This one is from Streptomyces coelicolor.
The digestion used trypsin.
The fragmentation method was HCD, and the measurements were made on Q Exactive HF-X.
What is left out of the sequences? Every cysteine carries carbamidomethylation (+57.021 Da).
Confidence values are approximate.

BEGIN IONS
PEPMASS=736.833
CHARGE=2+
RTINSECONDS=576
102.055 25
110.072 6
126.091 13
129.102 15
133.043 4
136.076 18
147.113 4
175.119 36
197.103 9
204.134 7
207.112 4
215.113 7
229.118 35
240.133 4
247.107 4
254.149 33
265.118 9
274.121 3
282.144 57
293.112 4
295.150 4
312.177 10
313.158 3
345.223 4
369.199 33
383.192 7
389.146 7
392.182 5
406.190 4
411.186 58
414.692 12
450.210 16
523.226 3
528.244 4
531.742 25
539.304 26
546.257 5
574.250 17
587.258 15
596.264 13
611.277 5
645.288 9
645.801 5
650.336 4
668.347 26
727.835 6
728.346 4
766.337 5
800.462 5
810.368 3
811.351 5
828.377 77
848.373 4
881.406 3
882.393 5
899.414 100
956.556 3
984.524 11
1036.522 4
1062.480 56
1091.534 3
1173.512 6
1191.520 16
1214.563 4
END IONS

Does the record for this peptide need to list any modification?
Yes, cyclisation to pyroglutamate on the N-terminus and acetylation on K9.

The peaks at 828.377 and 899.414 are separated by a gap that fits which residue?
The distance between the peaks is 71.037, which fits the residue mass of alanine (A), 71.037.

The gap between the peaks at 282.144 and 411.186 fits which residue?
The separation is 129.042, consistent with glutamate (E) at residue mass 129.043.

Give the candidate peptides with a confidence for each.
[Gln->pyro-Glu]-QAVEYACEK[Acetyl]GHR (confidence 99%)

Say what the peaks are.
175.119	y1
312.177	y2
369.199	y3
539.304	y4
668.347	y5
828.377	y6
414.692	y6 2+
899.414	y7
450.210	y7 2+
1062.480	y8
531.742	y8 2+
1191.520	y9
596.264	y9 2+
645.801	y10 2+
282.144	b3
411.186	b4
574.250	b5
645.288	b6
295.150	y2-NH3
650.336	y5-H2O
810.368	y6-H2O
811.351	y6-NH3
881.406	y7-H2O
882.393	y7-NH3
523.226	y8-NH3 2+
1173.512	y9-H2O
587.258	y9-H2O 2+
265.118	b3-NH3
254.149	a3
383.192	a4
546.257	a5
229.118	int. VE
293.112	int. EY
392.182	int. VEY
102.055	E immonium
110.072	H immonium
126.091	K(ac)-NH3 immonium
133.043	C(cam) immonium
136.076	Y immonium

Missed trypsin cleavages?
It has none.